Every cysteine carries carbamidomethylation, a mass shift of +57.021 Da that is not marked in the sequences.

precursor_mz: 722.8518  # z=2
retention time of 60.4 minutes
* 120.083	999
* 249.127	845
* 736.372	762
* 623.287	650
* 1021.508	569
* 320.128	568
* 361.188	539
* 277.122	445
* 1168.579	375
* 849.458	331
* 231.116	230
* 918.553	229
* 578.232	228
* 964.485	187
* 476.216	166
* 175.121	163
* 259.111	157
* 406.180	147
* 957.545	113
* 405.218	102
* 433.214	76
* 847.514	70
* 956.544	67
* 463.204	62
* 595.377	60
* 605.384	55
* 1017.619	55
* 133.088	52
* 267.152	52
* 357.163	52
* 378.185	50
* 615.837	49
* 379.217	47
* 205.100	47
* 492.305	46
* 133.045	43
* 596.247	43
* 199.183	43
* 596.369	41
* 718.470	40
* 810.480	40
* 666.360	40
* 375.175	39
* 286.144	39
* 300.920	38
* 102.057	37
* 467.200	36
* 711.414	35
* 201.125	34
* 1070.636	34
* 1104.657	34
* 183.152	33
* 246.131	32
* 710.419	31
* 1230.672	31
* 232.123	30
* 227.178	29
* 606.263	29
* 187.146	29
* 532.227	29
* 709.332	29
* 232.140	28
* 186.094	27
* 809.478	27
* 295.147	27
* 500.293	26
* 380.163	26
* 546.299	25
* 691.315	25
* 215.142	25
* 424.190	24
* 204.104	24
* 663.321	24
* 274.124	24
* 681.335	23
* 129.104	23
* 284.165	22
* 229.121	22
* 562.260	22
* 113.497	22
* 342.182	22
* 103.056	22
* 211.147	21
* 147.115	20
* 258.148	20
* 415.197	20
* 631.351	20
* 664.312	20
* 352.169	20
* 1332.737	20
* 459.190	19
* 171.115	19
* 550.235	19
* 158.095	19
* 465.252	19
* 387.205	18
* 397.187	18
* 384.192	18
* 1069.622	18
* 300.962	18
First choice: EFFGDIIFDGER
ID confidence: 99%
Chemical formula: C67H93N15O21; Monoisotopic mass: 1443.6670 Da; Error: +15.2 ppm; Explained intensity: 75%; Bond coverage: 9 of 11; Neutral mass: 1443.689 Da
Fragment ions: a1 = 102.057, imm F = 120.083, y1-NH3 = 158.095, y1 = 175.121, II-CO internal = 199.183, DI-CO internal = 201.125, FG internal = 205.100, II internal = 227.178, DI internal = 229.121, a2 = 249.127, b2-H2O = 259.111, FF-CO internal = 267.152, b2 = 277.122, GDI internal = 286.144, FF internal = 295.147, FGD internal = 320.128, FFG internal = 352.169, y3 = 361.188, b3-H2O = 406.180, b3 = 424.190, FGDI internal = 433.214, y4-NH3 = 459.190, b4-H2O = 463.204, FFGD internal = 467.200, y4 = 476.216, b5-H2O = 578.232, b5 = 596.247, y5-NH3 = 606.263, y5 = 623.287, a6 = 681.335, b6-H2O = 691.315, b6 = 709.332, y6 = 736.372, y7 = 849.458, y8 = 964.485, y9 = 1021.508, y10 = 1168.579

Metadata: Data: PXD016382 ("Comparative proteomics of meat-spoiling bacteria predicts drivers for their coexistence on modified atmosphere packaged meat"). Sample details: material: bacterial cells; medium: meat simulation medium; time: exponential growth phase. The proteins had been digested by trypsin. How were the spectra acquired? On Q Exactive HF-X, using HCD.